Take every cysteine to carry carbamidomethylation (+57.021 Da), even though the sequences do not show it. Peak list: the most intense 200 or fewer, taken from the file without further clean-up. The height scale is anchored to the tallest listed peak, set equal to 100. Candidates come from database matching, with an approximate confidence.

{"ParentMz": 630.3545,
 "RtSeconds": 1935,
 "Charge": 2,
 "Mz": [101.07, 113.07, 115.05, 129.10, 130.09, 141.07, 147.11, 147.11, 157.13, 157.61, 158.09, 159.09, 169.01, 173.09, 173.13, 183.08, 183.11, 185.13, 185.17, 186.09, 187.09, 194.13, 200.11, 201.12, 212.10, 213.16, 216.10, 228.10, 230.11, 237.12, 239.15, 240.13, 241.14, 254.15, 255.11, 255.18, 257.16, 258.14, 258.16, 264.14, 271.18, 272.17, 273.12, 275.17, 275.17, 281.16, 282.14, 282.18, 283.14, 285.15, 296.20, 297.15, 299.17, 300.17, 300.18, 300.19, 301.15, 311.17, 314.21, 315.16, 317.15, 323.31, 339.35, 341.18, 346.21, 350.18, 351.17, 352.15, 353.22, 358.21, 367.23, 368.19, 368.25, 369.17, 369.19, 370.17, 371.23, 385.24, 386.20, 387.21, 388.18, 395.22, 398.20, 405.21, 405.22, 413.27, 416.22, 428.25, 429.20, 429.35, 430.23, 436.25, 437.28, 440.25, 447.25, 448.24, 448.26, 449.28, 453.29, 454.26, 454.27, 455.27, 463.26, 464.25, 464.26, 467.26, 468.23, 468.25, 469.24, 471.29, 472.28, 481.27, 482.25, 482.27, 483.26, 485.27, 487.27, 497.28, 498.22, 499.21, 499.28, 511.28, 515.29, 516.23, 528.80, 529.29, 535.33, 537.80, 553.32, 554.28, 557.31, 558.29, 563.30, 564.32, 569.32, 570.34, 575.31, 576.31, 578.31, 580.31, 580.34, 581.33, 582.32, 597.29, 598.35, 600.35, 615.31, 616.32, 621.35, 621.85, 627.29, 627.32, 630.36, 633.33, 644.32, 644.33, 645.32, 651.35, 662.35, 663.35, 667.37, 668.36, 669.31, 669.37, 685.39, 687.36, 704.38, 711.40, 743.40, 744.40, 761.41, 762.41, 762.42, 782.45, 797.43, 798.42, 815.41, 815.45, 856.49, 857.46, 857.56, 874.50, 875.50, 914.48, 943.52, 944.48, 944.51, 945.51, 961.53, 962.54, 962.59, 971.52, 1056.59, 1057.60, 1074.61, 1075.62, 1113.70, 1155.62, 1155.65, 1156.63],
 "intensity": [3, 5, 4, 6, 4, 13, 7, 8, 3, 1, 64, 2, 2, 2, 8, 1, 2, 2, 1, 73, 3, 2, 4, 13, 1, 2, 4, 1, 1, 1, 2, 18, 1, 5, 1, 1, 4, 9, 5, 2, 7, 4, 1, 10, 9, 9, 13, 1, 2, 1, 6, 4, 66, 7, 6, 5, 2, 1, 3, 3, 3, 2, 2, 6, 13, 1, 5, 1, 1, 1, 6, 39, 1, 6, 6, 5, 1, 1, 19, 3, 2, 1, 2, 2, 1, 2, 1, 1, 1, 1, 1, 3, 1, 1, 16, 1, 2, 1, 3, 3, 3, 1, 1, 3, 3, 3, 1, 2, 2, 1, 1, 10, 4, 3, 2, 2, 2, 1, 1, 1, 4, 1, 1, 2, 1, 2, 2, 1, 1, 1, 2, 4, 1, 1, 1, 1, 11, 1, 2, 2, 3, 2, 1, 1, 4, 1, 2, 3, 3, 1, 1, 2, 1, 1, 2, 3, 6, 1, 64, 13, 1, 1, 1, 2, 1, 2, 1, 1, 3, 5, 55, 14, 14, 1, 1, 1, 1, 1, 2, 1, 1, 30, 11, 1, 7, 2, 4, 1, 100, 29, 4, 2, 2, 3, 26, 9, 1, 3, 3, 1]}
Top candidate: NALSLVSQTAQK (99%)
Modifications: none
Monoisotopic mass: 1258.6881 Da
Mass error: +5.0 ppm
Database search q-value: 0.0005
Observed mass: 1258.694 Da
Interpreted peaks:
Q immonium: 101.07
y1-H2O: 129.10
y1-NH3: 130.09
y1: 147.11
internal-AL-CO: 157.13
a2: 158.09
a2+i: 159.09
internal-TA: 173.09
internal-LS-CO: 173.13
internal-LS-H2O: 183.11
internal-AL: 185.13
internal-LV-CO: 185.17
b2: 186.09
b2+i: 187.09
internal-AQ: 200.11
internal-LS: 201.12
internal-QT-H2O: 212.10
internal-LV: 213.16
internal-SQ: 216.10
internal-QT: 230.11
y2-H2O: 257.16
y2-NH3: 258.14
a3: 271.18
y2: 275.17
b3-H2O: 281.16
b3-NH3: 282.14
internal-SLV-H2O: 282.18
internal-QTA-H2O: 283.14
internal-LSL-H2O: 296.20
internal-VSQ-H2O: 297.15
b3: 299.17
b3+i: 300.17
internal-SLV: 300.19
internal-QTA: 301.15
internal-LSL: 314.21
internal-VSQ: 315.16
internal-SQT: 317.15
y3: 346.21
a4: 358.21
b4-H2O: 368.19
b4-NH3: 369.17
b4-H2O+i: 369.19
internal-ALSL: 385.24
b4: 386.20
b4+i: 387.21
internal-SQTA: 388.18
internal-LSLV: 413.27
internal-VSQT: 416.22
internal-LVSQ: 428.25
internal-QTAQ: 429.20
y4-NH3: 430.23
y4: 447.25
y4+i: 448.26
a5: 471.29
y9²⁺: 481.27
b5-NH3: 482.25
b5-NH3+i: 483.26
b5: 499.28
y10-H2O²⁺: 528.80
y10²⁺: 537.80
y5-H2O: 557.31
y5-NH3: 558.29
y11-H2O²⁺: 564.32
y5: 575.31
y5+i: 576.31
b6-H2O: 580.34
b6-NH3: 581.33
b6: 598.35
y6-H2O: 644.33
y6-NH3: 645.32
y6: 662.35
y6+i: 663.35
b7-H2O: 667.37
b7-NH3: 668.36
b7: 685.39
y7-H2O: 743.40
y7: 761.41
y7+i: 762.41
y7+i: 762.42
y8-H2O: 856.49
y8-NH3: 857.46
y8: 874.50
y8+i: 875.50
b9: 914.48
y9-H2O: 943.52
y9-NH3: 944.51
y9-NH3+i: 945.51
y9: 961.53
y9+i: 962.54
y10-H2O: 1056.59
y10: 1074.61
y10+i: 1075.62

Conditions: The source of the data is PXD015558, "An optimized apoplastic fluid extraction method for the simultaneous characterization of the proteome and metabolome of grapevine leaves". Species of origin: Vitis vinifera. The sample: material: leaf apoplastic fluid; extract: apoplastic proteins, methanol/ammonium acetate precipitated, in-gel trypsin digest. Enzyme used for proteolysis: trypsin. MS/MS acquired on TripleTOF 6600.